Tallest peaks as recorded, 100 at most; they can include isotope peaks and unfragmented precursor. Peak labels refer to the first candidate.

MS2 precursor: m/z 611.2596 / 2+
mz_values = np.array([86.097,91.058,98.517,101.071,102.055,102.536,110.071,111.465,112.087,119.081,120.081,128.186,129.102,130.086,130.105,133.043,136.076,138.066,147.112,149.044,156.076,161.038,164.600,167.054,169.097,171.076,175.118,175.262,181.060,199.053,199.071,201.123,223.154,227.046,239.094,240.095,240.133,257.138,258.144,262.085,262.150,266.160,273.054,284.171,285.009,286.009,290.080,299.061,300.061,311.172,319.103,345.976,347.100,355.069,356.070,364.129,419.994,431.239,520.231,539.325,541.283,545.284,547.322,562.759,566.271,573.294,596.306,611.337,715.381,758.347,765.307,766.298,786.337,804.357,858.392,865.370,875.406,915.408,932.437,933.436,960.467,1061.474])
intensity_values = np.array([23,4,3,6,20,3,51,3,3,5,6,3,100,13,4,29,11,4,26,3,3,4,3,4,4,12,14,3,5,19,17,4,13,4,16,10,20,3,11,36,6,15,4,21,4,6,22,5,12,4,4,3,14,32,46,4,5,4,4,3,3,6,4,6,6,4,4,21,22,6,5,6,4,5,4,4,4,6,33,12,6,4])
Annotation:
* 147.112 = y(1)
* 284.171 = y(2)
* 431.239 = y(3)
* 545.284 = y(4)
* 715.381 = y(6)
* 875.406 = y(7)
* 932.437 = y(8)
* 1061.474 = y(9)
* 290.080 = b(2)
* 347.100 = b(3)
* 129.102 = y(1)-H2O
* 130.086 = y(1)-NH3
* 266.160 = y(2)-H2O
* 858.392 = y(7)-NH3
* 915.408 = y(8)-NH3
* 133.043 = a(1)
* 262.085 = a(2)
* 319.103 = a(3)
* 86.097 = Imm-L/I
* 102.055 = Imm-E
* 110.071 = Imm-H
* 120.081 = Imm-F
* 130.105 = y(1)-H2O 13C
* 933.436 = y(8) 13C
Shortlist:
1. C(cam)EGC(cam)GLNFHK, near certain, 99%
PTMs: carbamidomethylation on C1 and carbamidomethylation on C4
Chemical formula: C50H76N16O16S2
Calculated mass: 1220.5067 Da
Backbone bonds with an ion: 8 of 9
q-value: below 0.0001
Precursor neutral mass: 1220.505 Da

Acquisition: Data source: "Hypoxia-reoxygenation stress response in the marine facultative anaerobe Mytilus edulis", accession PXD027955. Taxon: Mytilus edulis. Recorded for this sample: material: digestive gland mitochondria; extract: phosphoprotein enrichment; treatment: normoxic control. Peptides were produced with trypsin as the protease. The instrument was Q Exactive.